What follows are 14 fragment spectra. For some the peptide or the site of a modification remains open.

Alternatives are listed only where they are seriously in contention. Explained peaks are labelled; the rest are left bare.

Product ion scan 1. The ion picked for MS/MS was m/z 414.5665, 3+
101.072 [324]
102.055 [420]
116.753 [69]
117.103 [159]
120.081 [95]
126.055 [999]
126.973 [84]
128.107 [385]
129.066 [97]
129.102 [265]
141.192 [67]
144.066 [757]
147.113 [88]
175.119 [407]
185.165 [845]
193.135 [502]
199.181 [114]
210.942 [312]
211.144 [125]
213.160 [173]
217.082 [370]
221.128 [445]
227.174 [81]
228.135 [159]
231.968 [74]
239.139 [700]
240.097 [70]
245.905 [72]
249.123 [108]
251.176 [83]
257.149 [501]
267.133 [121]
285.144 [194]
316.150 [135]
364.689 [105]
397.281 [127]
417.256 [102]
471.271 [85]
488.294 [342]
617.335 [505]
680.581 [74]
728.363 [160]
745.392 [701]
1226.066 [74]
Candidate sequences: unidentified
Neutral mass: 1240.678 Da

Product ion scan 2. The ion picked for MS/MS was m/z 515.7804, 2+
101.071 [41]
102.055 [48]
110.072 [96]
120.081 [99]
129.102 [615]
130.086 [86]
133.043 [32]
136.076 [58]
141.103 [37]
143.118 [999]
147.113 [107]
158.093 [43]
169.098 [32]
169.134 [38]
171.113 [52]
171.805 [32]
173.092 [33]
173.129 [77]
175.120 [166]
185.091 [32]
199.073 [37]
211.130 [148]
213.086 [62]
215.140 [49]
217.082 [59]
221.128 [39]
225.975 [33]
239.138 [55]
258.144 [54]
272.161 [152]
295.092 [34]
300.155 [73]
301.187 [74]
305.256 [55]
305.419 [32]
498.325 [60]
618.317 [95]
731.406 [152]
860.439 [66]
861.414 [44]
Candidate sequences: not identified
Neutral mass: 1029.546 Da

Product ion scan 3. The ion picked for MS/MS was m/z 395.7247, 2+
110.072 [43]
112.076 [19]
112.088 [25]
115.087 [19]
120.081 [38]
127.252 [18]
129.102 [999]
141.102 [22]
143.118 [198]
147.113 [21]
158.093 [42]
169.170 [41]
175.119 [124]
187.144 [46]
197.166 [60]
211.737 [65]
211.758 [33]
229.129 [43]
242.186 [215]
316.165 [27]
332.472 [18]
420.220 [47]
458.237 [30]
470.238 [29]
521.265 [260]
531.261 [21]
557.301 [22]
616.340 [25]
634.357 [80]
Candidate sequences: not identified
Neutral mass: 789.435 Da

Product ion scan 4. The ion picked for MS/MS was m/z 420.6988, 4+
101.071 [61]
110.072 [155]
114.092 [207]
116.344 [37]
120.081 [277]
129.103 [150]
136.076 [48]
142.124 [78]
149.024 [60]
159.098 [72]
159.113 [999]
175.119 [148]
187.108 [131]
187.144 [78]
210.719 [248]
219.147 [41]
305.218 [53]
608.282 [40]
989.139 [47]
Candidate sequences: not identified
Neutral mass: 1678.766 Da

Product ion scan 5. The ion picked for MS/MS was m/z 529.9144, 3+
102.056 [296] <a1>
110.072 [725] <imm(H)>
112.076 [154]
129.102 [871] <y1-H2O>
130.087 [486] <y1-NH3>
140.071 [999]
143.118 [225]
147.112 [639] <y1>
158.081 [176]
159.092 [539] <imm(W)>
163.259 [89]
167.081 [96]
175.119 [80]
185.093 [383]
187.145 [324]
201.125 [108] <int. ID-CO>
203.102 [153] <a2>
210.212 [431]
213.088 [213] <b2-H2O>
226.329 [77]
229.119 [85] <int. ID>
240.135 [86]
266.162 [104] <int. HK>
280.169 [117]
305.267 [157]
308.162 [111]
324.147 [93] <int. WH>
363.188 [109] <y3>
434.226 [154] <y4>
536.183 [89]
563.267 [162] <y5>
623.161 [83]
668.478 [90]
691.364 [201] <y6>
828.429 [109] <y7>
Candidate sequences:
#1 ETIDDWHKEASEK	0.99
Modifications: none
Error: +0.1 ppm
Share of listed intensity explained: 57%
Bond coverage: 6 of 12
Neutral mass: 1586.721 Da
Order not shown by the fragments: E1-W6, S11-E12

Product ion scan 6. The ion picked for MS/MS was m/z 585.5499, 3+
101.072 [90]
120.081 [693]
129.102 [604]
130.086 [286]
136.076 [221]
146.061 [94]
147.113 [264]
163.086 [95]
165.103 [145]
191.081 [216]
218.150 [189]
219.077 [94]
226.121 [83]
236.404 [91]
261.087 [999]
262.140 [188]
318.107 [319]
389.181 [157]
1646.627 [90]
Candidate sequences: not identified
Neutral mass: 1753.628 Da

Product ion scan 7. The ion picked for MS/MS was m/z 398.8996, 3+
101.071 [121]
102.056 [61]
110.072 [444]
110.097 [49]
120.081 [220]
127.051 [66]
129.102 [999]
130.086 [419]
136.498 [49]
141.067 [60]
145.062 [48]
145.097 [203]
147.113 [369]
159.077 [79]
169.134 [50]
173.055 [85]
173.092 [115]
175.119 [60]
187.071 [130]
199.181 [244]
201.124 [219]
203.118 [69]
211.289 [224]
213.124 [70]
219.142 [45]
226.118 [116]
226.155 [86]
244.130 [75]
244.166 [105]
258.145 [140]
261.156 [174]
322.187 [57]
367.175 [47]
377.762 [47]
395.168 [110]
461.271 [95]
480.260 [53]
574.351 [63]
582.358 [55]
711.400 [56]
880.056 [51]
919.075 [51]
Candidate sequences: unidentified
Neutral mass: 1193.677 Da

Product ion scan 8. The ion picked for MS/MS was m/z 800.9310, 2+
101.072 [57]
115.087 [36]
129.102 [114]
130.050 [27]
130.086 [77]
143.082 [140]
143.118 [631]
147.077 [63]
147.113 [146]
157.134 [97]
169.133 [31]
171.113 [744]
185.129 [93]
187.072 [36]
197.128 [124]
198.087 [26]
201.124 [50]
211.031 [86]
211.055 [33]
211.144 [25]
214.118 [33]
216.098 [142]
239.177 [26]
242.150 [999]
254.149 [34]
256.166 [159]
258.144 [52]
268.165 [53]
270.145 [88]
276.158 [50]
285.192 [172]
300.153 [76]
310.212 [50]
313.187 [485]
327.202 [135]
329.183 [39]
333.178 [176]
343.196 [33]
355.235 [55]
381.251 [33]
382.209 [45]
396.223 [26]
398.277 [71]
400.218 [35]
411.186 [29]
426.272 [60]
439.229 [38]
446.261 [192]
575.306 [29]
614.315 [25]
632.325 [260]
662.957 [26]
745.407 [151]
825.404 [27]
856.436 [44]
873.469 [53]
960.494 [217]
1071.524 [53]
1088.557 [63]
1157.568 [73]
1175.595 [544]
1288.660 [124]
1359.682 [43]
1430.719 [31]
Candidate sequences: unknown
Neutral mass: 1599.847 Da

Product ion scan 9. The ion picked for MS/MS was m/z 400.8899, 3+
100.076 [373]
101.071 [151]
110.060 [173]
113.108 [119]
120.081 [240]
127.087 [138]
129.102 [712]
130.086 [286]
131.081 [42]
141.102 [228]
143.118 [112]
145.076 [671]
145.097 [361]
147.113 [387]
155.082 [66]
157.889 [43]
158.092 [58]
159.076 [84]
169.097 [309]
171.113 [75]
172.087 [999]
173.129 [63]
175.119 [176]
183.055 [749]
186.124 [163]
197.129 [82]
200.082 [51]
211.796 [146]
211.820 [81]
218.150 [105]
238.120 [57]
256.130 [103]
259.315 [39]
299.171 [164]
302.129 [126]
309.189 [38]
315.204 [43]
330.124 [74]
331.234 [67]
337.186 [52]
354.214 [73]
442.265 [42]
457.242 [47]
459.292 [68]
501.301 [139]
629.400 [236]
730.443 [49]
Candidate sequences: unidentified
Neutral mass: 1199.648 Da

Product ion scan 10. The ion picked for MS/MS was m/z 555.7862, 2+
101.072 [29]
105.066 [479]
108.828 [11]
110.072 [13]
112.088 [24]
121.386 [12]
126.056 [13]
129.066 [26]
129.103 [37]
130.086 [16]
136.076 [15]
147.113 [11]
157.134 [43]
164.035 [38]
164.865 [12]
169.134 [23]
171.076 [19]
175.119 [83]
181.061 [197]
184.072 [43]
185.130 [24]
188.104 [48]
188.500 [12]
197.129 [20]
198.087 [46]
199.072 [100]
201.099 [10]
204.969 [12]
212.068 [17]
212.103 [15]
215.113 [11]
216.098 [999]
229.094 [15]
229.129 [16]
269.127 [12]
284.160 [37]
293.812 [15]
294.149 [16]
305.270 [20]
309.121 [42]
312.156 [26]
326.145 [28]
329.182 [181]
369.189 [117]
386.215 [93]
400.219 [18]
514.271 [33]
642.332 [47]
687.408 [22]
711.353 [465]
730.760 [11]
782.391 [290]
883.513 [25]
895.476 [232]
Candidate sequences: not identified
Neutral mass: 1109.558 Da

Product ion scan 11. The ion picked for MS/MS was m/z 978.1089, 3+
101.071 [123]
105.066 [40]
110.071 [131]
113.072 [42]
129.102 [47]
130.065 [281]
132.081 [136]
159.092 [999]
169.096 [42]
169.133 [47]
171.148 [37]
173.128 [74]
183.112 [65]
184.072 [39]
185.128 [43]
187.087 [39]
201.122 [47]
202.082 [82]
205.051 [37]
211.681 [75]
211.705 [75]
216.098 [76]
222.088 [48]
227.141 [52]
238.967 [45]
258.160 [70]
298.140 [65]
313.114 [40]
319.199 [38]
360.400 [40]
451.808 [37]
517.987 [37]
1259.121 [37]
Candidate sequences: no peptide assigned
Neutral mass: 2931.305 Da

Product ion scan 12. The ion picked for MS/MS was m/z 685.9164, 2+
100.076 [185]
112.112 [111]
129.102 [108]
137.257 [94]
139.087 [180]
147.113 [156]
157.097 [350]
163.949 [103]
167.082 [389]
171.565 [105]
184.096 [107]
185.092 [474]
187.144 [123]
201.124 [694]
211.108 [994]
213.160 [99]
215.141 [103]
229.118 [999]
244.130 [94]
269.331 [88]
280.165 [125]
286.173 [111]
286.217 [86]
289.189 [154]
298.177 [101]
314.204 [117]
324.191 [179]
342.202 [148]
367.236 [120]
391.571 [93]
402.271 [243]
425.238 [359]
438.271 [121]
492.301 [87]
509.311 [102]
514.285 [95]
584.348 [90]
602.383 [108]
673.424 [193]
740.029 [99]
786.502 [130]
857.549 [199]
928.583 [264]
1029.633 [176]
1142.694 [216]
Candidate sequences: unknown
Neutral mass: 1369.818 Da

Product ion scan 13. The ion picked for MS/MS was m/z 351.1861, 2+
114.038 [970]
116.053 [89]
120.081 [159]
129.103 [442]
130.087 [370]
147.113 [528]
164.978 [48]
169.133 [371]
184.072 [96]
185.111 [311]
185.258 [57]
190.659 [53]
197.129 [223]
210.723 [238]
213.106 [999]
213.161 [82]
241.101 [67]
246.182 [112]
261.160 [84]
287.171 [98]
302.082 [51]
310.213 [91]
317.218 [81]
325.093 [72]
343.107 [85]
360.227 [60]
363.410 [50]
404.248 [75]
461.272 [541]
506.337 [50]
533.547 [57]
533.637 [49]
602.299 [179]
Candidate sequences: no confident match
Neutral mass: 700.358 Da

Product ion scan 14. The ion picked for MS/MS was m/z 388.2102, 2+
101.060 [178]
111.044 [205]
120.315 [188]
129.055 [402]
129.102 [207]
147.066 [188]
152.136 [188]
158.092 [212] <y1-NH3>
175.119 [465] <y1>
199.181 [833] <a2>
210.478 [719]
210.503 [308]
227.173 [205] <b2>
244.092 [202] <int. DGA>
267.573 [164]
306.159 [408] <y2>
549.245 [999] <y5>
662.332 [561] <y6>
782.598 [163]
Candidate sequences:
#1 LLDGAMR	0.50
#2 ILDMGAR	0.10
More than one sequence is compatible with the scan.
Neutral mass: 774.406 Da

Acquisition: Material from Cupriavidus necator H16 was analysed. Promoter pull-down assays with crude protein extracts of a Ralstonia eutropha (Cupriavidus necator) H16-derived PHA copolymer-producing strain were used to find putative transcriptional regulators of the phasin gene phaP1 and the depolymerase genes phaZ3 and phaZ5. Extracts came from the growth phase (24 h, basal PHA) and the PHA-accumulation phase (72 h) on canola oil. enzyme=trypsin. Acquisition instrument: Q Exactive HF. Peaks come from MaxQuant's processed lists, in which most multiply charged fragments are given as 1+.